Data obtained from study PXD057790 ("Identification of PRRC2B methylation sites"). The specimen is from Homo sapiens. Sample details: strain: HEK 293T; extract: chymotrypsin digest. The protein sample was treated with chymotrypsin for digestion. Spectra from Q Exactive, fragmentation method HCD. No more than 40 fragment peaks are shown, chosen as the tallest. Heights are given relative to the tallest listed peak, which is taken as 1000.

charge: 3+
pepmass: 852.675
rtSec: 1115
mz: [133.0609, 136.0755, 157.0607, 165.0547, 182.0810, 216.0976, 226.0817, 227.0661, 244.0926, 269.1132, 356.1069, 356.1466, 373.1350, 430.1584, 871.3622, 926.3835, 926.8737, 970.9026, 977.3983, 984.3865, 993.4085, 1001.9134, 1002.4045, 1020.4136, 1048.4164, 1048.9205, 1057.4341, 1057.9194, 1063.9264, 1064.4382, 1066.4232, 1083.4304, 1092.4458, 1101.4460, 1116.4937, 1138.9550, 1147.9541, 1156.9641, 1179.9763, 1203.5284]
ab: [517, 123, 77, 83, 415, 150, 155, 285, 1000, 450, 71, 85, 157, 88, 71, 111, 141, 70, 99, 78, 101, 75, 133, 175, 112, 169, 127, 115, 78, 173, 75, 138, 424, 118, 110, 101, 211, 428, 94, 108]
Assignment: DQEGSSTGQSSSHGQHGSGSSQSSSY [high, 90%]
PTMs: none
Monoisotopic mass: 2555.0029 Da
Share of listed intensity explained: 73%
Backbone bonds with an ion: 12 of 25
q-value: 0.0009
From protein: Hornerin (HRNR, Q86YZ3)
Precursor neutral mass: 2555.003 Da
Stretches of unproven order: D1-Q2, S6-T7, G8-S10, S11-Q15, H16-S21
Assigned peaks: 244.0926 = b2; 269.1132 = y2; 1156.9641 = y24²⁺; 1092.4458 = y23²⁺; 182.0810 = y1; 227.0661 = b2-NH3; 1147.9541 = y24-H2O²⁺; 1020.4136 = y21²⁺; 1048.9205 = b22-NH3²⁺; 373.1350 = b3; 226.0817 = b2-H2O; 216.0976 = a2; 1083.4304 = y11; 1057.4341 = b22²⁺; 136.0755 = imm(Y); 1048.4164 = b22-H2O²⁺; 926.3835 = y19²⁺; 993.4085 = b21²⁺; 977.3983 = b10; 430.1584 = b4; 356.1466 = y3; 984.3865 = b21-H2O²⁺; 1063.9264 = y22²⁺; 1066.4232 = y11-NH3; 356.1069 = b3-NH3